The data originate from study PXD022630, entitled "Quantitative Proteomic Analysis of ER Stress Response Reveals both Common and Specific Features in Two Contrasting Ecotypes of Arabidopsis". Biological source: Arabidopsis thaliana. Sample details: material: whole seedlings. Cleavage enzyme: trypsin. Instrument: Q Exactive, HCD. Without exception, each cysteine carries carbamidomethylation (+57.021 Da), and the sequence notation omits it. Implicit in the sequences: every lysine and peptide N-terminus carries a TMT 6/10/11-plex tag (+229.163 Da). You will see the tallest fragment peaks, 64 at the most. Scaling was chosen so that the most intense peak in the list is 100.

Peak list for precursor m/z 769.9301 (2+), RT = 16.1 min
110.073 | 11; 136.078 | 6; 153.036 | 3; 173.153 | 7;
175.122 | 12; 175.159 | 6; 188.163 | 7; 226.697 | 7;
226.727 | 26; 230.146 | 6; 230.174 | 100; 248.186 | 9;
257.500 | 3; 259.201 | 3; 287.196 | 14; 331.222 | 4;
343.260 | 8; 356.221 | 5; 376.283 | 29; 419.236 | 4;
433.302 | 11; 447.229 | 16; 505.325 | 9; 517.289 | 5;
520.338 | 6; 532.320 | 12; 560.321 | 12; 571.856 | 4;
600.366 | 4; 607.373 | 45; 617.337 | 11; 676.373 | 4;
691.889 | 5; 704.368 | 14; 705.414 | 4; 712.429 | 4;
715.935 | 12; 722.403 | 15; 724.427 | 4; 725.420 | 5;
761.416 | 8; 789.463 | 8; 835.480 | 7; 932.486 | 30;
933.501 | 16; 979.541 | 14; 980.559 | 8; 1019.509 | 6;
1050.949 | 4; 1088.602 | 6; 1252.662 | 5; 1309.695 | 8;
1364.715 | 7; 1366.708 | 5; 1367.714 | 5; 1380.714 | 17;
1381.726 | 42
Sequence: GCLGSLDSSGK (confidence 99%)
Modifications: only the fixed ones | Precursor error: +18.2 ppm | Cleavages seen: 10 of 10 | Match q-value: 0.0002 | Residues the ladder does not order: none
Interpreted peaks:
230.174	cleaved tag
259.201	a1
287.196	b1
376.283	y1
419.236	a2
433.302	y2
447.229	b2
520.338	y3
532.320	a3
560.321	b3
607.373	y4
617.337	b4
676.373	a5
704.368	b5
722.403	y5
761.416	precursor-17(2+)
835.480	y6
932.486	b7
933.501	b7 isotope
979.541	y8
980.559	y8 isotope
1019.509	b8
1252.662	y10